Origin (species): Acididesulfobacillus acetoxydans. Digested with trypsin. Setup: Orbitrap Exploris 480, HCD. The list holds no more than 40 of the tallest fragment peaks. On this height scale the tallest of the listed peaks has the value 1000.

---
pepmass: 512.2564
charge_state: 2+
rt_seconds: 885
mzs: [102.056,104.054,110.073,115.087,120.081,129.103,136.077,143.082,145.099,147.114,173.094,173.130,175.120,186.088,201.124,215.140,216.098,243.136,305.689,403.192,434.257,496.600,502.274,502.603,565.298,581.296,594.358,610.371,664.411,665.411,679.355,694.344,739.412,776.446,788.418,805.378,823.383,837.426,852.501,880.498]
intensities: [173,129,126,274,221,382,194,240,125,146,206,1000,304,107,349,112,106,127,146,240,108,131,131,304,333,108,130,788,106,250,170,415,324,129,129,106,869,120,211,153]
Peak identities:
- y1 +R, 175.120
- y3 +MK, 434.257
- y4 +M, 565.298
- y5 +E, 694.344
- y6 +E, 823.383
- b2 +SL, 201.124
- y6-H2O, 805.378
- y6-H2O^2+, 403.192
- a2, 173.130
- imm. E, 102.056
- imm. M, 104.054
Candidate sequences:
1. SLEEMMKR (confident, 99%)
Mods: none
Molecular formula: C41H74N12O14S2
Calculated monoisotopic mass: 1022.4889 Da
Precursor error: +9.1 ppm
Bond coverage: 5 of 7
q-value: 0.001
Source protein: RNA polymerase sigma factor 54 interaction domain protein (DEACI_1912, A0A8S0W332)
Species: Acididesulfobacillus acetoxydans
Measured neutral mass: 1022.498 Da